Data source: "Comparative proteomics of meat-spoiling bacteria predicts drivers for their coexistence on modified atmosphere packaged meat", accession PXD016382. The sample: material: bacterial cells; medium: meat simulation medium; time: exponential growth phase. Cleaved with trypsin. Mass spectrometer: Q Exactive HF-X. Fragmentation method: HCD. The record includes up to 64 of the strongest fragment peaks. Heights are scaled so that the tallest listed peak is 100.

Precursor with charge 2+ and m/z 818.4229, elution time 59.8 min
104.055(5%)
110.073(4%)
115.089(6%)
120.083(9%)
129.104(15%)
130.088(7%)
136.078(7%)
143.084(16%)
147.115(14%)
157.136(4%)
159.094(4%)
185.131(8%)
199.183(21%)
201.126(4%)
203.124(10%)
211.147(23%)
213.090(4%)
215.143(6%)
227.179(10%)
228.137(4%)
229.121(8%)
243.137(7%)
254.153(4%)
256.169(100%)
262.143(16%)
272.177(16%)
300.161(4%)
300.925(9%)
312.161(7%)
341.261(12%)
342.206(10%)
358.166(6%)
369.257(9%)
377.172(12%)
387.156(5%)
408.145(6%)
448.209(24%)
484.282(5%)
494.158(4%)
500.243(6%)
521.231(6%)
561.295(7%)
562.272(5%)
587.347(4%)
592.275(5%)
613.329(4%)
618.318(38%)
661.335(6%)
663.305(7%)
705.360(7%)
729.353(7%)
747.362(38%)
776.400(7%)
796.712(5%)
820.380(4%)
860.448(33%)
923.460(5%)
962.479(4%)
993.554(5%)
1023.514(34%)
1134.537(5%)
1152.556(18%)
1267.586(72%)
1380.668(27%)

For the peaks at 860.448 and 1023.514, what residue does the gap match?
Observed 163.066, residue mass 163.063, matched to tyrosine (Y).

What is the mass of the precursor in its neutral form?
1634.831 Da [(m/z − 1.00728) × 2].

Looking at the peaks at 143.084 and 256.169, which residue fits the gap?
Gap: 113.085 | Match: leucine or isoleucine (L/I) | Residue mass: 113.084

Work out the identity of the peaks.
147.115 [y1 +K], 262.143 [y2 +D], 377.172 [y3 +D], 448.209 [y4 +A], 561.295 [y5 +L], 618.318 [y6 +G], 747.362 [y7 +E], 860.448 [y8 +I], 1023.514 [y9 +Y], 1152.556 [y10 +E], 1267.586 [y11 +D], 1380.668 [y12 +I], 143.084 [b2 +AA], 256.169 [b3 +L], 369.257 [b4 +I], 484.282 [b5 +D], 613.329 [b6 +E], 776.400 [b7 +Y], 129.104 [y1-H2O], 130.088 [y1-NH3], 729.353 [y7-H2O], 1134.537 [y10-H2O], 115.089 [a2], 341.261 [a4], 157.136 [internal AL-CO], 185.131 [internal AL], 199.183 [internal LI-CO], 201.126 [internal ID-CO], 215.143 [internal IE-CO], 227.179 [internal LI], 229.121 [internal ID], 243.137 [internal IE], 300.161 [internal IEG], 342.206 [internal LID], 358.166 [internal IDE], 408.145 [internal DEY], 521.231 [internal IDEY], 136.078 [Imm-Y]

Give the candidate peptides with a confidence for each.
{"AALIDEYIEGLADDK": 0.99}